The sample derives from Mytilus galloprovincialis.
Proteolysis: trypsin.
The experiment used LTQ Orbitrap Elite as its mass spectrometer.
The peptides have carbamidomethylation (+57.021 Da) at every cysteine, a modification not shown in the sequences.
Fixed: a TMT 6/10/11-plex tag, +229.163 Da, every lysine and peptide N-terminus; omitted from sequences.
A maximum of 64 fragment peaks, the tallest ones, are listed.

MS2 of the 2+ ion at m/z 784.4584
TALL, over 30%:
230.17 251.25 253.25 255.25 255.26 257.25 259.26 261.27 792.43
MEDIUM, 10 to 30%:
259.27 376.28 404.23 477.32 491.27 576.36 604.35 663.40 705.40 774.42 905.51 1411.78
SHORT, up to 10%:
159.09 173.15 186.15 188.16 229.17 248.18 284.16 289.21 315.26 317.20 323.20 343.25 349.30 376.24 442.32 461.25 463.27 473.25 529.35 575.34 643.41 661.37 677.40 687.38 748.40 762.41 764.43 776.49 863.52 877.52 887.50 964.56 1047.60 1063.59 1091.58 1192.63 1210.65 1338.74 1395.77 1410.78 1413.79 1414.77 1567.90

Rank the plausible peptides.
SSSLTSIWTK, very strong, 99%

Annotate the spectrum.
immonium W = 159.09; cleaved tag = 230.17; a1+ = 289.21; b1+ = 317.20; a2+ = 376.24; y1+ = 376.28; b2+ = 404.23; a3+ = 463.27; b3-H2O+ = 473.25; y2+ = 477.32; b3+ = 491.27; a4+ = 576.36; b4+ = 604.35; y3+ = 663.40; a5+ = 677.40; b5-H2O+ = 687.38; b5+ = 705.40; a6+ = 764.43; b6-H2O+ = 774.42; y4+ = 776.49; b6+ = 792.43; y5+ = 863.52; a7+ = 877.52; b7-H2O+ = 887.50; b7+ = 905.51; y6+ = 964.56; precursor+ = 1567.90

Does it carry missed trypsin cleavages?
No, none.

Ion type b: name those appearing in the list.
b1, b2, b3, b4, b5, b6 and b7.

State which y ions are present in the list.
y1, y2, y3, y4, y5 and y6.